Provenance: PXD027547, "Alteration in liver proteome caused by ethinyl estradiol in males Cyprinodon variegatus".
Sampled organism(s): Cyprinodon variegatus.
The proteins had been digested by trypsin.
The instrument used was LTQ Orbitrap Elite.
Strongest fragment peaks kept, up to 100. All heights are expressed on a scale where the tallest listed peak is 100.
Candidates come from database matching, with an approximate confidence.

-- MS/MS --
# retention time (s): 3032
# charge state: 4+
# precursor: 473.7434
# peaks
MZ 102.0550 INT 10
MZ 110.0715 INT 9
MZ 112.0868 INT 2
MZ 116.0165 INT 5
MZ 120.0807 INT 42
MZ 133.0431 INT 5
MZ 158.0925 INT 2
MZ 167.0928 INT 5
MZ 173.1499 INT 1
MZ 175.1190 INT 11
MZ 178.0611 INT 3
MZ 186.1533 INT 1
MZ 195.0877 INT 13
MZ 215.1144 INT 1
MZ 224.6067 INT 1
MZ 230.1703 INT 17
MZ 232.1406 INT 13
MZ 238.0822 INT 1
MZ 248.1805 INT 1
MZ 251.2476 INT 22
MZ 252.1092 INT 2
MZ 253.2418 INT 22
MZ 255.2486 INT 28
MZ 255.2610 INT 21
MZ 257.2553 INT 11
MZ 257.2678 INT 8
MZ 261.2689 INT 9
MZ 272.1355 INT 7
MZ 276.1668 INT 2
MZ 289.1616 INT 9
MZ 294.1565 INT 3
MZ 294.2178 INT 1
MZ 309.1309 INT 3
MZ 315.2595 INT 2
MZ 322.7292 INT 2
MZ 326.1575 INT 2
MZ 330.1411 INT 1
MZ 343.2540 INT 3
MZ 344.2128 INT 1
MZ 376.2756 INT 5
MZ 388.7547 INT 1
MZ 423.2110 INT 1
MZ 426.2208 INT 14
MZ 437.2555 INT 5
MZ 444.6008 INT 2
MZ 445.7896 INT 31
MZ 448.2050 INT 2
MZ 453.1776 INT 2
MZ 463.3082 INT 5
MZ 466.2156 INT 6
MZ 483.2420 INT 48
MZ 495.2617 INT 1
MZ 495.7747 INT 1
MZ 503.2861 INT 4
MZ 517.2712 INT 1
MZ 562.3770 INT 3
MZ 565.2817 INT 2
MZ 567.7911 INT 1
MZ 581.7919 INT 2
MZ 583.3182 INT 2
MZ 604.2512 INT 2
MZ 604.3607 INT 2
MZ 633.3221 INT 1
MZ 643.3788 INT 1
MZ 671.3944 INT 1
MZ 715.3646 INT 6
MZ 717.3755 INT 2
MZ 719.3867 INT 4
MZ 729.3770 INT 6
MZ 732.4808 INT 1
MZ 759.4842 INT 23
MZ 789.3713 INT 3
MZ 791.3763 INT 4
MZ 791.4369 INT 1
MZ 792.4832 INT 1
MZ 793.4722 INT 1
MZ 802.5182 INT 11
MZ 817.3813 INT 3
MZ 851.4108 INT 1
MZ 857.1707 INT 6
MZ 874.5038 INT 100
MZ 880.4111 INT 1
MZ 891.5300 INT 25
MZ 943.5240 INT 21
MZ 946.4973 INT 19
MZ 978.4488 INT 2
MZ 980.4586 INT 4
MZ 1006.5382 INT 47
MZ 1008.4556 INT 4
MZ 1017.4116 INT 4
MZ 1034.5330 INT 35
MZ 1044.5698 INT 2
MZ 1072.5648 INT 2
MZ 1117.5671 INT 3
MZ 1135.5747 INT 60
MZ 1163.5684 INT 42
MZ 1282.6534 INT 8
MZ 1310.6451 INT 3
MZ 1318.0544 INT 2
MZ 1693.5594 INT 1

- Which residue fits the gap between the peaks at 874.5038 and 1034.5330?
  Between the peaks lies a gap of 160.0292, matching cysteine (C) with carbamidomethylation, for which the residue mass is 160.0306.

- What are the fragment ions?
  874.50 b4 | 1135.57 a6 | 483.24 y4 | 1006.54 a5 | 120.08 F immonium | 1163.57 b6 | 1034.53 b5 | 230.17 cleaved tag | 426.22 y3 | 175.12 y1 | 102.06 E immonium | 110.07 H immonium | 289.16 y2 | 1282.65 a7 | 272.14 y2-NH3 | 729.38 y6 | 466.22 y4-NH3 | 133.04 C(cam) immonium | 1310.65 b7 | 294.16 int. VGH | 309.13 int. GHN | 565.28 y5-NH3 | 112.09 R-NH3 immonium | 158.09 y1-NH3 | 322.73 b2²⁺ | 294.22 b1²⁺

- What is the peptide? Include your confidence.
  {"(+229.16)-K(+229.16)GDDC(+57.02)EFVGHNR": "99%"}

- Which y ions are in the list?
  y1, y2, y3, y4 and y6.

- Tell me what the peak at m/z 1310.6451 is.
  m/z 1310.6451 is labelled b7, which refers to the first 7 residues (KGDDCEF), charge 1+.

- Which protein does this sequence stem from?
  Elongation factor Tu (A0A3Q2GD18), residues 281 to 292 (shared; other genes: 1).

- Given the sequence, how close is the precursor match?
  m/z (calc) = 473.7426; error = +1.7 ppm.